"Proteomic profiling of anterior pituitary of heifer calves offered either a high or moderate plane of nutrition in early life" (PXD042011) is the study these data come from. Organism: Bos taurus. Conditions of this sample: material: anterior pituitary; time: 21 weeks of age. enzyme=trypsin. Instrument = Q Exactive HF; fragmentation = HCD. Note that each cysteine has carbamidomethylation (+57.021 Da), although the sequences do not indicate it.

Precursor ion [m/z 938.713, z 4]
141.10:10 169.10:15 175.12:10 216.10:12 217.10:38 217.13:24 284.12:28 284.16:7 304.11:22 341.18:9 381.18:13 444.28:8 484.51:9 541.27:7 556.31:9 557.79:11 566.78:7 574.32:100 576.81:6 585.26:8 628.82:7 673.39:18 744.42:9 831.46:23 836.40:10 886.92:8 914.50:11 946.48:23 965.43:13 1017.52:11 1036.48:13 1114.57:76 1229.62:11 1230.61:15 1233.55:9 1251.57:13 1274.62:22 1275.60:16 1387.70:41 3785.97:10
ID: AAPPRFPTGTYDLPGPEGPGPFEASQPADSAVPATASK, 60%
Fragment matches: y6 (574.32) | y12 (1114.57) | b13 (1387.70) | int GPE (284.12) | y9 (831.46) | y10 (946.48) | b12 (1274.62) | y7 (673.39) | y26-18^2 (1230.61) | int AP (169.10) | int PGPE (381.18) | int SQ (216.10) | y12^2 (557.79) | y11 (1017.52) | int AP-28 (141.10) | int PATA (341.18) | y6-18 (556.31) | y8 (744.42)